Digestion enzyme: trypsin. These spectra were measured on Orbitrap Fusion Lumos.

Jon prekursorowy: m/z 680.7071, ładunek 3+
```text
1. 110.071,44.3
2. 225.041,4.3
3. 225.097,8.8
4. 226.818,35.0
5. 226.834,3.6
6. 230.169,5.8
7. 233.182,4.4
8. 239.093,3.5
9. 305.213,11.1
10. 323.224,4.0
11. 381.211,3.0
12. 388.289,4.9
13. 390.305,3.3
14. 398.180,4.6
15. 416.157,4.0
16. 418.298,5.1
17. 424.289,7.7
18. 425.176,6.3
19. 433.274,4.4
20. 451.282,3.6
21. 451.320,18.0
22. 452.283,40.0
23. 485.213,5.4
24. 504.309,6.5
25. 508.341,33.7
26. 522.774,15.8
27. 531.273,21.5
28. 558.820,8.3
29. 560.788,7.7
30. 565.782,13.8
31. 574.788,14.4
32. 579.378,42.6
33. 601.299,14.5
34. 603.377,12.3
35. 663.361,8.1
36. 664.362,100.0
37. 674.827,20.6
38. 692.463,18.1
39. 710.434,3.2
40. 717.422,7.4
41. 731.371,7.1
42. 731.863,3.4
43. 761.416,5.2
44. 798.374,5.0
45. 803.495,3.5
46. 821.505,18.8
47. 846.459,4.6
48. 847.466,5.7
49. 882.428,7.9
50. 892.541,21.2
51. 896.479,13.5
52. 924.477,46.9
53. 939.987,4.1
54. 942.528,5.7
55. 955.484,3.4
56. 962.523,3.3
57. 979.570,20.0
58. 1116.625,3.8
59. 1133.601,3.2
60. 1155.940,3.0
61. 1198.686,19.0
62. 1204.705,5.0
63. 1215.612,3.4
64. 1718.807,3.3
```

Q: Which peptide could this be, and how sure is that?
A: {"(tmtpro)-FPDPYHSAELAGK(tmtpro)": "99%"}

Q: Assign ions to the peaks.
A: {"110.071": "H immonium", "225.097": "int. HS", "305.213": "tag ion", "398.180": "int. PYH", "424.289": "a1", "425.176": "int. HSAE", "451.320": "y1", "452.283": "b1", "485.213": "int. PYHS", "508.341": "y2", "531.273": "b6^2+", "558.820": "y8^2+", "565.782": "b7-H2O^2+", "574.788": "b7^2+", "579.378": "y3", "601.299": "b8-H2O^2+", "664.362": "b3", "674.827": "b9^2+", "692.463": "y4", "731.371": "b10^2+", "761.416": "b4", "803.495": "y5-H2O", "821.505": "y5", "892.541": "y6", "896.479": "a5", "924.477": "b5", "979.570": "y7", "1116.625": "y8"}

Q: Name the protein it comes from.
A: Trigger factor (tig, Q6MH01), residues 219 to 231.

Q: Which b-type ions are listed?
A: b1, b3, b4, b5, b6, b7, b9 and b10.

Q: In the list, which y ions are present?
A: y1, y2, y3, y4, y5, y6, y7 and y8.